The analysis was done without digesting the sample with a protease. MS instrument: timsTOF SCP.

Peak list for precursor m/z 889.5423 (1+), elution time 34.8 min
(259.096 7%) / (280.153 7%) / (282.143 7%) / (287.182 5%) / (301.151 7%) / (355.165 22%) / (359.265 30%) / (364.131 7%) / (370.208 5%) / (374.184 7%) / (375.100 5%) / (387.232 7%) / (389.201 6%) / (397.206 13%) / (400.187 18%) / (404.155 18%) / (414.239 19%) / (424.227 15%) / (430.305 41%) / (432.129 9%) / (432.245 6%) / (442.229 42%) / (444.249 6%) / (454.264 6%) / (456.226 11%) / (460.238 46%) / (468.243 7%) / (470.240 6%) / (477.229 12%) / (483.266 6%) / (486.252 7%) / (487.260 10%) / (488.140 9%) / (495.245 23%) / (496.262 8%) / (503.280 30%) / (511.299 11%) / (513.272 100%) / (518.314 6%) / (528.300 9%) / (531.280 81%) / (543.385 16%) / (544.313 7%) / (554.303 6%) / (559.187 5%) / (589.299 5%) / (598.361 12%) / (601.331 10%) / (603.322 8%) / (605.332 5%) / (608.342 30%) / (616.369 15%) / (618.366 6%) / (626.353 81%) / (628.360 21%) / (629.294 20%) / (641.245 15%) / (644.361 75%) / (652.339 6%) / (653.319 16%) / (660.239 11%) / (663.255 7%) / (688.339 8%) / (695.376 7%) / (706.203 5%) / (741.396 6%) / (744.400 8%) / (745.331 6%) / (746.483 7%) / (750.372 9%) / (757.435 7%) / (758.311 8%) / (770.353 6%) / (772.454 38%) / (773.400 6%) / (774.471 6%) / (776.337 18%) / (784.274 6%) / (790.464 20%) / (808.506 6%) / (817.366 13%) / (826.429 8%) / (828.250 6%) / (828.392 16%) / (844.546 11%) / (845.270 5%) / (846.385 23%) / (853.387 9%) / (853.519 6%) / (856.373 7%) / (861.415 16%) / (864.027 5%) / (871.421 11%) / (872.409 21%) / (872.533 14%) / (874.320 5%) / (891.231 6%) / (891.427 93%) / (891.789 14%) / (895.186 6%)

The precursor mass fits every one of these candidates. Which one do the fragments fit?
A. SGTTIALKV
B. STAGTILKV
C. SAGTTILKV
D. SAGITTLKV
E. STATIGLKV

(A)
The b and y ions that match come to 7 for A, 4 for B, 4 for C, 4 for D and 4 for E.

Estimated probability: 99%
Peak assignments: y3+ at 359.27; y4+ at 430.31; y5+ at 543.39; b5+ at 460.24; b6+ at 531.28; b7+ at 644.36; b8+ at 772.45; b5-H2O+ at 442.23; b6-H2O+ at 513.27; b7-H2O+ at 626.35; a5+ at 432.25; a6+ at 503.28; a7+ at 616.37